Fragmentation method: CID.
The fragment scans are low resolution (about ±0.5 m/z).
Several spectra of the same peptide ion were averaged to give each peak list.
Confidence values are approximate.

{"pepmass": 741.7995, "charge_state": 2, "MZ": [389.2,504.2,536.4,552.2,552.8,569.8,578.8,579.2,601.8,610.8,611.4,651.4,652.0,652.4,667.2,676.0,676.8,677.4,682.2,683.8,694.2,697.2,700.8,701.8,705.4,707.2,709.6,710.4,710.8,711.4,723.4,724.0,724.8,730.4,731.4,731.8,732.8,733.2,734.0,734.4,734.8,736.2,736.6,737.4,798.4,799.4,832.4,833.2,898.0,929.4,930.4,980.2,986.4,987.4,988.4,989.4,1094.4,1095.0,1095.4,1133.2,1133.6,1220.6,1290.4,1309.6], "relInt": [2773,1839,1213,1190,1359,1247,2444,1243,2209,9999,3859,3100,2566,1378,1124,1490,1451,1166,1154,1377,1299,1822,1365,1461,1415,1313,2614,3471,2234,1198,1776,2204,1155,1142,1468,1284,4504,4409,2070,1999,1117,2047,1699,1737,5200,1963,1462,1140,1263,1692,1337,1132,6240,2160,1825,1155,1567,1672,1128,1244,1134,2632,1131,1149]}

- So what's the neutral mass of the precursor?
  Computed: 1481.584 Da. Method: (m/z − 1.00728) × 2.

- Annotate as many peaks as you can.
  389.2 -> y3 +TIR | 504.2 -> y4 +D | 651.4 -> y5 +F | 798.4 -> y6 +M(+15.99) | 929.4 -> y7 +M | 986.4 -> y8 +G | 1133.6 -> y9 +M(+15.99) | 1220.6 -> y10 +S | 610.8 -> y10 2+ | 832.4 -> b7 | 1094.4 -> b9 +FD | 667.2 -> b6-H2O | 1290.4 -> b11-H2O | 732.8 -> precursor-H2O 2+ | 799.4 -> y6 iso1 | 987.4 -> y8 iso1

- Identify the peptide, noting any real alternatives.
  MMSM(+15.99)GMM(+15.99)FDTIR, 98%

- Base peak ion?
  The peak at m/z 610.8 is assigned to y10 2+, which represents the last 10 residues (SMGMMFDTIR), charge 2+.

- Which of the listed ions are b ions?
  b7 and b9.